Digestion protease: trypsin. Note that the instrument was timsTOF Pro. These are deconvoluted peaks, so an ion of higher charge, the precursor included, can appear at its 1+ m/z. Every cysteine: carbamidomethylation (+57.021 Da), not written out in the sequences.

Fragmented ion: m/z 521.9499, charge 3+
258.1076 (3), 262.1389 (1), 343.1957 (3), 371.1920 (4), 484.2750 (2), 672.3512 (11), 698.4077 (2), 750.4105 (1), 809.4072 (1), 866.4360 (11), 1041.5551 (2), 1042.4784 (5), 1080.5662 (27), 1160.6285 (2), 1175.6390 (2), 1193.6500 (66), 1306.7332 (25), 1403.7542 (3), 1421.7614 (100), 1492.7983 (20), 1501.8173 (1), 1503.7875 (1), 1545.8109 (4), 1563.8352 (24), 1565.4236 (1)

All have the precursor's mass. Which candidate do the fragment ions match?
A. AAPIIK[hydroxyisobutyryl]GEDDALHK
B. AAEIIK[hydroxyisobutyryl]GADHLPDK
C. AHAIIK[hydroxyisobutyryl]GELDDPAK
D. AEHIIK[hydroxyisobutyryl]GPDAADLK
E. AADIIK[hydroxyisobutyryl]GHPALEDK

Chosen: E (AADIIK[hydroxyisobutyryl]GHPALEDK). b and y ions matched: 2 for A, 3 for B, 1 for C, 1 for D and 13 for E.

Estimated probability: 90%
Identified fragments: 262.14 (y2) | 672.35 (y6) | 809.41 (y7) | 866.44 (y8) | 1080.57 (y9) | 1193.65 (y10) | 1306.73 (y11) | 1421.76 (y12) | 1492.80 (y13) | 258.11 (b3) | 371.19 (b4) | 484.28 (b5) | 698.41 (b6) | 1175.64 (y10-H2O) | 1403.75 (y12-H2O) | 343.20 (a4) | 1563.84 (prec)